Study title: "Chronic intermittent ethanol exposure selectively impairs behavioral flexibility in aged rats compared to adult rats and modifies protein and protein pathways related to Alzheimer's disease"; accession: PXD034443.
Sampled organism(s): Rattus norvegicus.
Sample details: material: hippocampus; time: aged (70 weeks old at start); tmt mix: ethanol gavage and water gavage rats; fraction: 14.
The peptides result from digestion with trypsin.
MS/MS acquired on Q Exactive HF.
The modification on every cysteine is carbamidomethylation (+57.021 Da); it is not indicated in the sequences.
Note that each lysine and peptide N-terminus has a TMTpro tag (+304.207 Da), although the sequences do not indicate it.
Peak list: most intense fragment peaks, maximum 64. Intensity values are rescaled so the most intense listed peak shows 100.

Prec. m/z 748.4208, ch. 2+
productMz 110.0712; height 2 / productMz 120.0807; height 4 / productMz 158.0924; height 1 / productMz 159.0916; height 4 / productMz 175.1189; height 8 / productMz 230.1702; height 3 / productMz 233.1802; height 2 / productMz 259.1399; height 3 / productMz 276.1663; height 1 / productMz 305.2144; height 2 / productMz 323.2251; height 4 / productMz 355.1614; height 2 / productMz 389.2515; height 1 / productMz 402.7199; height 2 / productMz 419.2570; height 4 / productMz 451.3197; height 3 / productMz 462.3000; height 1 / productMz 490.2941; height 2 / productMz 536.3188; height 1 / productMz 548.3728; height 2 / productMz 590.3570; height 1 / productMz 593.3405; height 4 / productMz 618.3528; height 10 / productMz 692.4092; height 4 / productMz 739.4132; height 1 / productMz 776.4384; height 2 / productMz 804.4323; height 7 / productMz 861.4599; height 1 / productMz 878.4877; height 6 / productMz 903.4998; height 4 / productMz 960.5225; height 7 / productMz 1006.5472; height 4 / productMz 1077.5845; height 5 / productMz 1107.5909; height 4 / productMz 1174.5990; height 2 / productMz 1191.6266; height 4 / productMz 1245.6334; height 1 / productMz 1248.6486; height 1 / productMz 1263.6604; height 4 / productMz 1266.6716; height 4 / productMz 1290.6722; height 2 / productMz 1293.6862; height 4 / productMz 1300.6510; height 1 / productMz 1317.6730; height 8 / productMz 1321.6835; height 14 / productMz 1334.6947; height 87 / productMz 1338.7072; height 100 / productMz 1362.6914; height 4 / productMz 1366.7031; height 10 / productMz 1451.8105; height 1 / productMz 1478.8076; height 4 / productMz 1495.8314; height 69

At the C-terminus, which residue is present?
R (arginine).

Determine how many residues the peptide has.
10 residues long.

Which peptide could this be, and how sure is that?
1. NAQWVGFITR (near certain, 99%)

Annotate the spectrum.
120.0807	Imm-F
158.0924	y1-17
159.0916	Imm-W
175.1189	y1
259.1399	y2-17
276.1663	y2
305.2144	cleaved tag
389.2515	y3
419.2570	b1
462.3000	a2
490.2941	b2
536.3188	y4
590.3570	a3
593.3405	y5
618.3528	b3
692.4092	y6
739.4132	precursor-18^2
776.4384	a4
804.4323	b4
861.4599	y7-17
878.4877	y7
903.4998	b5
960.5225	b6
1006.5472	y8
1077.5845	y9
1107.5909	b7
1495.8314	precursor

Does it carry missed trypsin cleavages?
It has none.

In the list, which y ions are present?
y1, y2, y3, y4, y5, y6, y7, y8 and y9.